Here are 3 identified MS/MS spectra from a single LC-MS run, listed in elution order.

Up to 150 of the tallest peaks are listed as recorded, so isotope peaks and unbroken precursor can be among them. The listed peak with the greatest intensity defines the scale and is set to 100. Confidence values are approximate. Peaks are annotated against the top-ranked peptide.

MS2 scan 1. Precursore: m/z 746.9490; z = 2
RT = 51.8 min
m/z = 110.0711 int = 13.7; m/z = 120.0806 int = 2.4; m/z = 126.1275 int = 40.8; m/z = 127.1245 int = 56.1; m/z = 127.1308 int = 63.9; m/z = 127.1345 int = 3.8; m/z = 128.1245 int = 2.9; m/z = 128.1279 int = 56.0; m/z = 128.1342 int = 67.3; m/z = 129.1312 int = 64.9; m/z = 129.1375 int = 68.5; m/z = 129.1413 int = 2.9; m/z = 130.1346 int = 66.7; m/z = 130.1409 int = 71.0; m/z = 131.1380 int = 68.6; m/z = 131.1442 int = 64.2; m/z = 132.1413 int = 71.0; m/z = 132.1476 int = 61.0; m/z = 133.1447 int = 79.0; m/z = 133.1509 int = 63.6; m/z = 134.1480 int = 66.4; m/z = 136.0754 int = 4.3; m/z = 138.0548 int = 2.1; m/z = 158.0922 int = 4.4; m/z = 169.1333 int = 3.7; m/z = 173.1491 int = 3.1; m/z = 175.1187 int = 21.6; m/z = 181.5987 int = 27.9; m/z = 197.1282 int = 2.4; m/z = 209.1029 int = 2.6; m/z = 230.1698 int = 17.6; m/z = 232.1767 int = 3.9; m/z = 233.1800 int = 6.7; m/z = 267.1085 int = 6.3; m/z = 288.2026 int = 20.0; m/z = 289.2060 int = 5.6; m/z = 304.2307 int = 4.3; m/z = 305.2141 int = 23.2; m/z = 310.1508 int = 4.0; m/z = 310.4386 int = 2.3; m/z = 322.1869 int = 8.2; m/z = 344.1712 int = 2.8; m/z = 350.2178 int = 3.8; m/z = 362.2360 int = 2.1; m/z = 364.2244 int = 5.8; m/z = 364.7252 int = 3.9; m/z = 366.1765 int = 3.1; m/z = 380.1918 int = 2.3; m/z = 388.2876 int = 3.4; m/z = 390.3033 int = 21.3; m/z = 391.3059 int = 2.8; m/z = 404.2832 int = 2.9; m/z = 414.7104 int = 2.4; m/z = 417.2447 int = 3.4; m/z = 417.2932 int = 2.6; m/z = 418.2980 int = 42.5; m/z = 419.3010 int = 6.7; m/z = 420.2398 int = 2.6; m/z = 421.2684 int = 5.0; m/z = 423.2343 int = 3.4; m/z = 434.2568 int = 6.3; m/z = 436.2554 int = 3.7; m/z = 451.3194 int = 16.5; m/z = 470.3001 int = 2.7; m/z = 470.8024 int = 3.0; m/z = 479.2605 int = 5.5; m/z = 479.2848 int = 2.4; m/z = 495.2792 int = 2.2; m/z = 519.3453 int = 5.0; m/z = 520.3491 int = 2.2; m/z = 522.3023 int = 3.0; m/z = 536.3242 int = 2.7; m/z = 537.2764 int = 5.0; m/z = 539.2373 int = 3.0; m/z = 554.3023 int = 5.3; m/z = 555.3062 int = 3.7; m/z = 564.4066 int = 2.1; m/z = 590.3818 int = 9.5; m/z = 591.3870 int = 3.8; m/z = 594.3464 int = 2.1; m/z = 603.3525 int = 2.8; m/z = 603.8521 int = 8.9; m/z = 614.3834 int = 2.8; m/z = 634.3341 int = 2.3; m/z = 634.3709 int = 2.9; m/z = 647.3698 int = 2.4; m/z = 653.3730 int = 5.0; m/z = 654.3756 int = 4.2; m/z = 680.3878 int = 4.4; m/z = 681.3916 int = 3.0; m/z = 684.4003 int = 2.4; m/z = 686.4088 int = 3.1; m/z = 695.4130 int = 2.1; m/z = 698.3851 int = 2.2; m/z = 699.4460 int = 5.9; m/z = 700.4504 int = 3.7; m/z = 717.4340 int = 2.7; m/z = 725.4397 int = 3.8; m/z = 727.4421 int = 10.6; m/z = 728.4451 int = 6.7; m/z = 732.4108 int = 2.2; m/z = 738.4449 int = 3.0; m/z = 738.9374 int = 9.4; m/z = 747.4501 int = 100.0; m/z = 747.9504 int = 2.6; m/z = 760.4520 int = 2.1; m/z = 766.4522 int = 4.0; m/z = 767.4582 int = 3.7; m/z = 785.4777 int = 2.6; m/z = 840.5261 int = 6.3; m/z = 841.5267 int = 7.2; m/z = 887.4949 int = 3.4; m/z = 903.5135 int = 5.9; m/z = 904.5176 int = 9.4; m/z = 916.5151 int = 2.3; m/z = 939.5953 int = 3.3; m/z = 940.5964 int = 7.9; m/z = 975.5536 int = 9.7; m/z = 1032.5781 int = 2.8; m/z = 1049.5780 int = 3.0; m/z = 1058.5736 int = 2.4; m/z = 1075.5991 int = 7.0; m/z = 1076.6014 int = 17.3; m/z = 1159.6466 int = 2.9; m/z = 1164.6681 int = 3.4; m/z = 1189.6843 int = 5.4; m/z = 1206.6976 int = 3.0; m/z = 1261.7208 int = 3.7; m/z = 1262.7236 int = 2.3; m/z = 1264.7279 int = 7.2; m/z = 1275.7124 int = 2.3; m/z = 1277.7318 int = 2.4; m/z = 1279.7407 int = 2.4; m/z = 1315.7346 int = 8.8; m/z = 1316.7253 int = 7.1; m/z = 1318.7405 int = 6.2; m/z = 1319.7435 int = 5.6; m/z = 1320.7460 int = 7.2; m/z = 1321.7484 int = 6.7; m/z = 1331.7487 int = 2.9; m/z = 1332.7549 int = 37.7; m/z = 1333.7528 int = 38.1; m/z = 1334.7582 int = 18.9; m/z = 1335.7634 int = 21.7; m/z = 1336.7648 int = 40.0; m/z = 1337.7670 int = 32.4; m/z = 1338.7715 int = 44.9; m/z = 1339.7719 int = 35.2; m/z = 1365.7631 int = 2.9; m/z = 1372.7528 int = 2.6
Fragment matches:
110.0711,immonium H
126.1275,reporter ion
127.1245,reporter ion
127.1308,reporter ion
127.1345,reporter ion
128.1245,reporter ion
128.1279,reporter ion
128.1342,reporter ion
129.1312,reporter ion
129.1375,reporter ion
129.1413,reporter ion
130.1346,reporter ion
130.1409,reporter ion
131.1380,reporter ion
131.1442,reporter ion
132.1413,reporter ion
132.1476,reporter ion
133.1447,reporter ion
133.1509,reporter ion
134.1480,reporter ion
158.0922,y1-NH3+
175.1187,y1+
288.2026,y2+
289.2060,y2+ isotope
305.2141,tag ion
310.1508,int TAH
322.1869,int AHL
350.2178,int HLV
366.1765,int VHE
380.1918,int HEL
390.3033,a1+
391.3059,a1+ isotope
417.2447,y3+
418.2980,b1+
419.3010,b1+ isotope
423.2343,int TAHL
470.3001,b6++
470.8024,b6++ isotope
479.2605,int LVHE
519.3453,b2+
520.3491,b2+ isotope
537.2764,y4-NH3+
554.3023,y4+
555.3062,y4+ isotope
590.3818,b3+
591.3870,b3+ isotope
594.3464,b8-H2O++
603.3525,b8++
653.3730,y5+
654.3756,y5+ isotope
699.4460,a4+
700.4504,a4+ isotope
727.4421,b4+
728.4451,b4+ isotope
766.4522,y6+
767.4582,y6+ isotope
840.5261,b5+
903.5135,y7+
939.5953,b6+
1058.5736,y9-NH3+
1075.5991,y9+
Best hit: (+304.21)-ITAHLVHELR
Est. probability: 0.99

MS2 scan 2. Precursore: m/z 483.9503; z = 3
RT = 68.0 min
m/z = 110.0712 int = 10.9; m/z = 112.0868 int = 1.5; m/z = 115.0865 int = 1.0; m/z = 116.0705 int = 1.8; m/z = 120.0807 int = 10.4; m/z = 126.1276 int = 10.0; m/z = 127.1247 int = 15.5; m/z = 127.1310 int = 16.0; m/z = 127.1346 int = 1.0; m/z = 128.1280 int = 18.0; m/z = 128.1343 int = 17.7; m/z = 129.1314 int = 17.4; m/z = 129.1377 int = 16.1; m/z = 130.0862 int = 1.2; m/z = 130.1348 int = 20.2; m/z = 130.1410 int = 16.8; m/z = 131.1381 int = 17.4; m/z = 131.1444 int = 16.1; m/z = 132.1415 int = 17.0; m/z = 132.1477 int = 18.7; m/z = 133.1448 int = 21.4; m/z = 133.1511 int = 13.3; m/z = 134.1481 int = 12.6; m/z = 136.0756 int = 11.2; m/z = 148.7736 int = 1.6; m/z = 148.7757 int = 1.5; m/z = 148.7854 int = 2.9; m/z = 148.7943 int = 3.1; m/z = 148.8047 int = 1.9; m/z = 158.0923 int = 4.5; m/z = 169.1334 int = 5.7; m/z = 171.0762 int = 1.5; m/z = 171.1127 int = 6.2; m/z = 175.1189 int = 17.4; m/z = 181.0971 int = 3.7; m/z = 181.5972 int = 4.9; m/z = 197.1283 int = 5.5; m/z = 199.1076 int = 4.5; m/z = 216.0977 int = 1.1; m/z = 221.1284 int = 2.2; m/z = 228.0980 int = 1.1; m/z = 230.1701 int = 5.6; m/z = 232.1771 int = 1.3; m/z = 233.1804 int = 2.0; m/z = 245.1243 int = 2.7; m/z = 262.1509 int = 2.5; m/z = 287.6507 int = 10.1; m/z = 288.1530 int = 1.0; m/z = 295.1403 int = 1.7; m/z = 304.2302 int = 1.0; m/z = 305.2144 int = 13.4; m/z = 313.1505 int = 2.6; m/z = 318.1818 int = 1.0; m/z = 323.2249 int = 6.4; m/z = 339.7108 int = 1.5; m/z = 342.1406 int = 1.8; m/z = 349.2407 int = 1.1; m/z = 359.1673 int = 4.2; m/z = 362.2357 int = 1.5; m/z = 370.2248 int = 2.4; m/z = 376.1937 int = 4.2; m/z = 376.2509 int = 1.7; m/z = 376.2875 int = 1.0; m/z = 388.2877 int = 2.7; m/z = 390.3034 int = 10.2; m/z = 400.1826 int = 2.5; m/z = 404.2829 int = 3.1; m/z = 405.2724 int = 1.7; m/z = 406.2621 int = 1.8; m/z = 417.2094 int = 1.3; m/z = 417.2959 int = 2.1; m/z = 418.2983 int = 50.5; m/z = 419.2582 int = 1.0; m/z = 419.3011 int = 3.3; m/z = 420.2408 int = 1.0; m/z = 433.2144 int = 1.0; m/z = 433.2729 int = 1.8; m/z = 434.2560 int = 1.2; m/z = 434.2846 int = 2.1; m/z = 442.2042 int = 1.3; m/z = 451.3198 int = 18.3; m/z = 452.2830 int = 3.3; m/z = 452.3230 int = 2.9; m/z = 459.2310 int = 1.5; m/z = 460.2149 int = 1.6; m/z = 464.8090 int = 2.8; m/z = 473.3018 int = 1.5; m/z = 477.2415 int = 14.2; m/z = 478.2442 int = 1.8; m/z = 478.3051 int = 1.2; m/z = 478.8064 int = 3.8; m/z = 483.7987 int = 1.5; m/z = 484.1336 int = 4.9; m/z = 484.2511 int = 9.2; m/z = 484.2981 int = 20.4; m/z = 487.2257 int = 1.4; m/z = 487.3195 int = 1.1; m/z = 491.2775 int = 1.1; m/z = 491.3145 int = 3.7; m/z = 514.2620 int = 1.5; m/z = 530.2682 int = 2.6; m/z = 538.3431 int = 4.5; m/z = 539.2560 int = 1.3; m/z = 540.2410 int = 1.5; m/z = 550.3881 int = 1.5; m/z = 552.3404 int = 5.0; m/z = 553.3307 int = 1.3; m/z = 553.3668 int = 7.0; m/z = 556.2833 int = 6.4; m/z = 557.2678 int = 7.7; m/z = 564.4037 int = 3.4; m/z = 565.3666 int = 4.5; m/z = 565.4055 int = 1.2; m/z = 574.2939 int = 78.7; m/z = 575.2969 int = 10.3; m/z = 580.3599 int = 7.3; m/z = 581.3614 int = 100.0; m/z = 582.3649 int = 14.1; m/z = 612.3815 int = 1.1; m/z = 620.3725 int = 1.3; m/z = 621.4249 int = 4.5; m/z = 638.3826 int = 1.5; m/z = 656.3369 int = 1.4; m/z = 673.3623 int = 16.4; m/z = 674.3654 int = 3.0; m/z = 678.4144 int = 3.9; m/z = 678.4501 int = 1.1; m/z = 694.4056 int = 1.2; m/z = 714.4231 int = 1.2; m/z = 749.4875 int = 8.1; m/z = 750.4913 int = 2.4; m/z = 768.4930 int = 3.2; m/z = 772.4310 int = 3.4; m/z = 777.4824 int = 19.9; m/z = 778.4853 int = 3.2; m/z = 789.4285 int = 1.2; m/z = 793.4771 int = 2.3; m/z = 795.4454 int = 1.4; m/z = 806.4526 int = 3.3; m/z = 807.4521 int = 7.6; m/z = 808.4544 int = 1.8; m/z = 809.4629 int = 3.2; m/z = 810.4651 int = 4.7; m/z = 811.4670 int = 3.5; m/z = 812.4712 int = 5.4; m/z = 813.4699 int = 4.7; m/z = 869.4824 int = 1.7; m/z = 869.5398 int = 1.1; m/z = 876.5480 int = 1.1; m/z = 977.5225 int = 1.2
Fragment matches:
112.0868,immonium R-NH3
126.1276,reporter ion
127.1247,reporter ion
127.1310,reporter ion
127.1346,reporter ion
128.1280,reporter ion
128.1343,reporter ion
129.1314,reporter ion
129.1377,reporter ion
130.1348,reporter ion
130.1410,reporter ion
131.1381,reporter ion
131.1444,reporter ion
132.1415,reporter ion
132.1477,reporter ion
133.1448,reporter ion
133.1511,reporter ion
134.1481,reporter ion
136.0756,immonium Y
158.0923,y1-NH3+
169.1334,int PV-CO
171.1127,int PT-CO
175.1189,y1+
181.0971,int PT-H2O
197.1283,int PV
199.1076,int PT
216.0977,int TN
245.1243,y2-NH3+
262.1509,y2+
287.6507,y5++
288.1530,y5++ isotope
295.1403,int PTN-H2O
305.2144,tag ion
313.1505,int PTN
359.1673,y3-NH3+
376.1937,y3+
390.3034,a1+
400.1826,int PTNS
418.2983,b1+
419.3011,b1+ isotope
459.2310,y4-H2O+
460.2149,y4-NH3+
477.2415,y4+
478.2442,y4+ isotope
553.3668,a2+
556.2833,y5-H2O+
557.2678,y5-NH3+
574.2939,y5+
575.2969,y5+ isotope
581.3614,b2+
582.3649,b2+ isotope
656.3369,y6-NH3+
673.3623,y6+
674.3654,y6+ isotope
678.4144,b3+
749.4875,a4+
750.4913,a4+ isotope
772.4310,y7+
777.4824,b4+
778.4853,b4+ isotope
869.4824,y8+
876.5480,b5+
Best hit: (+304.21)-LYPVVPTNSR
Est. probability: 0.99

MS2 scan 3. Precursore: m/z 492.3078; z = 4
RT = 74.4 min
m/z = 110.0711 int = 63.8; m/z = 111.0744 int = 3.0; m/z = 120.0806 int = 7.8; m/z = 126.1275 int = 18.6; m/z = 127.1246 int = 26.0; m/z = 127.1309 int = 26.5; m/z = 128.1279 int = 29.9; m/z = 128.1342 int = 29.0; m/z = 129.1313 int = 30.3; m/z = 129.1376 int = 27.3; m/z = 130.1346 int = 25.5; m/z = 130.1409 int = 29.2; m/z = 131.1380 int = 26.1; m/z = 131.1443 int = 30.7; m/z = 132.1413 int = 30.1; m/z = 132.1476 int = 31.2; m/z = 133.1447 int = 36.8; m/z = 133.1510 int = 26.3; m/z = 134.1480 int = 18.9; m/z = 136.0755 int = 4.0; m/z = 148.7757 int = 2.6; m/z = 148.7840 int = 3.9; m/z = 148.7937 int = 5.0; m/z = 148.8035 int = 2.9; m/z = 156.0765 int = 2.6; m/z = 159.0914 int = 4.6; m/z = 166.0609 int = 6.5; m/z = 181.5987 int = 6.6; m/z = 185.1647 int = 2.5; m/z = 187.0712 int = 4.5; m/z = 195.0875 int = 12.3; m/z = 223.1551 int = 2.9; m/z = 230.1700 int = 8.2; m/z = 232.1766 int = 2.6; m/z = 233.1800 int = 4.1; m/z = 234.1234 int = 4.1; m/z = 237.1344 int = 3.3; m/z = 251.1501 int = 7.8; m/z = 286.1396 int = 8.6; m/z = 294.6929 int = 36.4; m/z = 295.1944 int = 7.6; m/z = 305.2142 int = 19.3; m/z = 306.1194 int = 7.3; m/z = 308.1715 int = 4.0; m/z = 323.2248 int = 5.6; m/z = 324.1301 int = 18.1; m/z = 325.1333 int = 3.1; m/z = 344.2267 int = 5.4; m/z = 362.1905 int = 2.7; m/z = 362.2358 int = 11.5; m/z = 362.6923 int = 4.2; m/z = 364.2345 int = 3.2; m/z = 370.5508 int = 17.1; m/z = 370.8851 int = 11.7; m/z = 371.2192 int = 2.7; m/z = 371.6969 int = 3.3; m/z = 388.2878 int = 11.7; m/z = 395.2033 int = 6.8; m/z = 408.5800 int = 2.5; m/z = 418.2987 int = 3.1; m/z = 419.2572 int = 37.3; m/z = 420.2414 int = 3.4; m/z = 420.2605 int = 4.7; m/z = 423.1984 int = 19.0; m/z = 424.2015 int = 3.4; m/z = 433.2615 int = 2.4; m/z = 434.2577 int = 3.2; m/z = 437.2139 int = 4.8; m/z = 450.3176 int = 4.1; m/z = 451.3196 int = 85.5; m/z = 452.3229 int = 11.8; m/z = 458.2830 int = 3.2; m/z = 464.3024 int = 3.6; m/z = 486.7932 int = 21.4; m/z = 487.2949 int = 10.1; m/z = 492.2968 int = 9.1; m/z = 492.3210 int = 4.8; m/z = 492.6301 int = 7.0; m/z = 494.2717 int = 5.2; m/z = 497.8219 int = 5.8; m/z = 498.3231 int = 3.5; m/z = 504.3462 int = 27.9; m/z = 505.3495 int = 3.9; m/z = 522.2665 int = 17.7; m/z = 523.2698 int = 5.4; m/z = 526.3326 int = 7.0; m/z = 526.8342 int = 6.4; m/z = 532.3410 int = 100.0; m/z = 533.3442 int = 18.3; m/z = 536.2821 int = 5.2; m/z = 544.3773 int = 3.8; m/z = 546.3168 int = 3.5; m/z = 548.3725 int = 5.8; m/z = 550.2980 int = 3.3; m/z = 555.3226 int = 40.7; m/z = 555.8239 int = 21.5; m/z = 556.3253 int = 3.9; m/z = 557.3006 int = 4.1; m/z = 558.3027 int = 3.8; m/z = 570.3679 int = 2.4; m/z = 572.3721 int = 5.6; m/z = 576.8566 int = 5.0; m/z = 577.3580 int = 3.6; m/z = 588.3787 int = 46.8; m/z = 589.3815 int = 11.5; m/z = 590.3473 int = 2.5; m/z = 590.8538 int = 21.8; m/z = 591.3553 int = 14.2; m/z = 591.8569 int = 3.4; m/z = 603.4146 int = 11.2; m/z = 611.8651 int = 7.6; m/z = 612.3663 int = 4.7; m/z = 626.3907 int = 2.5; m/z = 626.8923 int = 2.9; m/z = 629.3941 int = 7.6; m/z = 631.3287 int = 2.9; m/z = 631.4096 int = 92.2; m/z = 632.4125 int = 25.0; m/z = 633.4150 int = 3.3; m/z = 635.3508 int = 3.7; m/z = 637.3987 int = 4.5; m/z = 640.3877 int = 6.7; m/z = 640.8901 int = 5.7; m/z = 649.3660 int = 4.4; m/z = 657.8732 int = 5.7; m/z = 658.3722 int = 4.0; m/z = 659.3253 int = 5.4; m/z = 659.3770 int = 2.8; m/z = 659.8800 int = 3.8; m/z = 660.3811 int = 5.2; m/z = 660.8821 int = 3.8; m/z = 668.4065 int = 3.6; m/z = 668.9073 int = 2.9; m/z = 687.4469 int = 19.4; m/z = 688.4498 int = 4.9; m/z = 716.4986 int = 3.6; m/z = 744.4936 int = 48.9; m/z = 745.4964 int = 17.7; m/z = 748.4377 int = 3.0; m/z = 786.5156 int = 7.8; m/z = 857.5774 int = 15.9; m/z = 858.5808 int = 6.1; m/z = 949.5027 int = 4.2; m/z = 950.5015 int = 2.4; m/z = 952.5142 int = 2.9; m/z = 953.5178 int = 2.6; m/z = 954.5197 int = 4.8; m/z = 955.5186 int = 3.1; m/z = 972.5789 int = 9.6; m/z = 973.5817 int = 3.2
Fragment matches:
110.0711,immonium H
111.0744,immonium H isotope
126.1275,reporter ion
127.1246,reporter ion
127.1309,reporter ion
128.1279,reporter ion
128.1342,reporter ion
129.1313,reporter ion
129.1376,reporter ion
130.1346,reporter ion
130.1409,reporter ion
131.1380,reporter ion
131.1443,reporter ion
132.1413,reporter ion
132.1476,reporter ion
133.1447,reporter ion
133.1510,reporter ion
134.1480,reporter ion
187.0712,int GE
195.0875,int HG
223.1551,int IH-CO
237.1344,int VH
251.1501,int IH
286.1396,int GEV
294.6929,y2++
295.1944,y2++ isotope
305.2142,tag ion
306.1194,int HGE-H2O
308.1715,int IHG
324.1301,int HGE
325.1333,int HGE isotope
344.2267,y3++
362.2358,b1+
364.2345,int LIH
370.5508,y7+++
370.8851,y7+++ isotope
371.2192,y7+++ 2nd isotope
419.2572,b2+
420.2605,b2+ isotope
423.1984,int HGEV
424.2015,int HGEV isotope
437.2139,int IHGE
451.3196,y1+
452.3229,y1+ isotope
458.2830,y5++
486.7932,y6++
487.2949,y6++ isotope
497.8219,b7++
498.3231,b7++ isotope
504.3462,a3+
505.3495,a3+ isotope
526.3326,b8++
526.8342,b8++ isotope
532.3410,b3+
533.3442,b3+ isotope
546.3168,y7-H2O++
555.3226,y7++
555.8239,y7++ isotope
556.3253,y7++ 2nd isotope
570.3679,y2-H2O+
588.3787,y2+
589.3815,y2+ isotope
590.8538,b9++
591.3553,b9++ isotope
591.8569,b9++ 2nd isotope
603.4146,a4+
611.8651,y8++
612.3663,y8++ isotope
631.4096,b4+
632.4125,b4+ isotope
633.4150,b4+ 2nd isotope
640.3877,b10++
640.8901,b10++ isotope
668.4065,y9++
668.9073,y9++ isotope
687.4469,y3+
688.4498,y3+ isotope
716.4986,a5+
744.4936,b5+
745.4964,b5+ isotope
786.5156,y4+
857.5774,b6+
858.5808,b6+ isotope
972.5789,y6+
973.5817,y6+ isotope
Best hit: (+304.21)-GGLVLIHGEVVHK(+304.21)
Est. probability: 0.99

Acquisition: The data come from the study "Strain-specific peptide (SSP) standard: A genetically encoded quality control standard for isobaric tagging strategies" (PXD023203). Biological source: Mus musculus. Proteolysis: trypsin. The instrument in this experiment was Orbitrap Eclipse; ions were fragmented by HCD.